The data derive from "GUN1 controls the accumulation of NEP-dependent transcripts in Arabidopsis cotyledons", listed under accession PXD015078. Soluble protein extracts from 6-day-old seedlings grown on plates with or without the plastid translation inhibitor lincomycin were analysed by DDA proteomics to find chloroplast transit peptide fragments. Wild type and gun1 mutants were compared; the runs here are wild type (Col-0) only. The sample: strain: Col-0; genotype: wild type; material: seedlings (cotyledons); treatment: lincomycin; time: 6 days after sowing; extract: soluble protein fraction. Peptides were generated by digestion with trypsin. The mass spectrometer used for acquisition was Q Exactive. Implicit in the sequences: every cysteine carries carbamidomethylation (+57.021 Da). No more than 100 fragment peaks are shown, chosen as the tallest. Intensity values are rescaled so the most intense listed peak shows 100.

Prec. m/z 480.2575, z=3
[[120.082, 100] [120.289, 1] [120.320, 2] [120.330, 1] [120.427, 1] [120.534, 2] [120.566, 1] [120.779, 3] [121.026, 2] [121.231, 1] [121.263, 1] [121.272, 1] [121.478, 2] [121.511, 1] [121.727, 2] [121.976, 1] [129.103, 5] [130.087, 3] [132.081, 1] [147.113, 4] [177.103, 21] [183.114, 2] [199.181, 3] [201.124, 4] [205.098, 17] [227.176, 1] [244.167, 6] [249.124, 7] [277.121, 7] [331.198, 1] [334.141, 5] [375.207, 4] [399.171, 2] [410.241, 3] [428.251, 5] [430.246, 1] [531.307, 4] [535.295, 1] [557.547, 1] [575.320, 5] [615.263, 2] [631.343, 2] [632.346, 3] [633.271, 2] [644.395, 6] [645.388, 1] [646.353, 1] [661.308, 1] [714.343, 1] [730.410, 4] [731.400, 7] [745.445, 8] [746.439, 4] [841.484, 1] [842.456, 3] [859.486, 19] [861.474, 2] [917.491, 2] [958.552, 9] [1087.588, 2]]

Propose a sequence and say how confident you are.
FGFEVNTLRPMK [99%]

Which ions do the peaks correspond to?
120.082 imm F | 129.103 y1-H2O | 130.087 y1-NH3 | 147.113 y1 | 177.103 a2 | 205.098 b2 | 249.124 int FE-CO | 277.121 int FE | 334.141 int GFE | 375.207 y3 | 428.251 int VNTL | 430.246 y7(2+) | 531.307 y4 | 535.295 y9-H2O(2+) | 644.395 y5 | 646.353 y11(2+) | 745.445 y6 | 841.484 y7-H2O | 842.456 y7-NH3 | 859.486 y7 | 958.552 y8 | 1087.588 y9